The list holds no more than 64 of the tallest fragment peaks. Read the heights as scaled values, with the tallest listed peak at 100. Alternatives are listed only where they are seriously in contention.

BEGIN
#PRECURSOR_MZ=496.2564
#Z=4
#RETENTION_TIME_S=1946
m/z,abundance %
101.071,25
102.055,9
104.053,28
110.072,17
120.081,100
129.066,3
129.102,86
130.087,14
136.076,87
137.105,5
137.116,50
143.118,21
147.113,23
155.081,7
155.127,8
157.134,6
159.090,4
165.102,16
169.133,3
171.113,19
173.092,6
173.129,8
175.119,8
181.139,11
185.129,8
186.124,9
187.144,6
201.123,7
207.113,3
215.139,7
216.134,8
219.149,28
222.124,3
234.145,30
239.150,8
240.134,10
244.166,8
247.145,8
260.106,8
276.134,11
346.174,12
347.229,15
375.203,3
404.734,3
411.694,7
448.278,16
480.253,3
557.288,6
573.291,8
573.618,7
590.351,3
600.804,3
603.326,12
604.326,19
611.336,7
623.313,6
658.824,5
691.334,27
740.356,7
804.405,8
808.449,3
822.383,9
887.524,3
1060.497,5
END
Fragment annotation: imm. F 120.081, imm. Y 136.076, y(1)-H2O 129.102, y(2) 234.145, a(2) 219.149, imm. Q 101.071, y(1) 147.113, y(4) 448.278, y(3) 347.229, y(1)-NH3 130.087, int(FQ) 276.134, int(GK) 186.124, int(LS-CO) 173.129, y(2)-H2O 216.134, y(14)++ 804.405, b(2) 247.145, int(TL) 215.139, int(LS) 201.123, y(13)++ 740.356, y(5) 611.336, y(11)++ 623.313, int(TL-CO) 187.144, y(12)++ 658.824, y(9) 1060.497, int(AG) 129.066, b(3) 375.203
Putative IDs:
#1 VFQKYAGKDGYNYTLSK [confident]
Precursor mass error: +1.0 ppm
Matched intensity: 58%
Cleavages seen: 11 of 16
Residues whose order the peaks leave open: V1-F2, G7-K8, D9-N12

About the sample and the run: Origin (species): Homo sapiens. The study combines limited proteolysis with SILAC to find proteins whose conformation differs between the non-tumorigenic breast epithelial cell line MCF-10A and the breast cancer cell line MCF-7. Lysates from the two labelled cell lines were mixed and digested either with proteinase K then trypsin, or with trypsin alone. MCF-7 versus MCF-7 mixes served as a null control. Method used for fragmentation: HCD.